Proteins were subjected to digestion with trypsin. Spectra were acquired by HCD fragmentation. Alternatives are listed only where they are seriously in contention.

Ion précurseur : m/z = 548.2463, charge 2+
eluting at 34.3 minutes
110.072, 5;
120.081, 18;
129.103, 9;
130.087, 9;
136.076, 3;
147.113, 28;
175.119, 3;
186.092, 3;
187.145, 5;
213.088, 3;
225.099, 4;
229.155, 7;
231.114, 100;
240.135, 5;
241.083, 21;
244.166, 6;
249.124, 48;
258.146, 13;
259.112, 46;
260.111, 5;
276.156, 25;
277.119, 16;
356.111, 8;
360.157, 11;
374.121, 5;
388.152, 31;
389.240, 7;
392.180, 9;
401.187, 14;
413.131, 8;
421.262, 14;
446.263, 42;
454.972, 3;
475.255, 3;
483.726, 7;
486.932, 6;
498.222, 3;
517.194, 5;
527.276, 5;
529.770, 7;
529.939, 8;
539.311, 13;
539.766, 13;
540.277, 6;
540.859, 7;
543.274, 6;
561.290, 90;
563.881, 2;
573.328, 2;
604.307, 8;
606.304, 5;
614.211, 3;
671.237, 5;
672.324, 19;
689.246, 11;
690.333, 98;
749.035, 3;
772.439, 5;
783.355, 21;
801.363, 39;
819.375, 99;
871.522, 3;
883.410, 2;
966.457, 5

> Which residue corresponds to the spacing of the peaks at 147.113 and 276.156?
The match is glutamate (E): gap 129.043, residue mass 129.043.

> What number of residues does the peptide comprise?
Residue count: 9.

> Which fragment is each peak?
mz,ion
147.113,y1
276.156,y2
389.240,y3
446.263,y4
561.290,y5
690.333,y6
819.375,y7
483.726,y8^2+
277.119,b2
129.103,y1-18
130.087,y1-17
258.146,y2-18
543.274,y5-18
672.324,y6-18
801.363,y7-18
401.187,y7-18^2+
259.112,b2-18
388.152,b3-18
517.194,b4-18
689.246,b6-18
249.124,a2
356.111,internal EEN(deam)-18
374.121,internal EEN(deam)
120.081,immonium F

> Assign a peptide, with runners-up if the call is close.
EFEEN(deam)GLEK
P(correct): 99%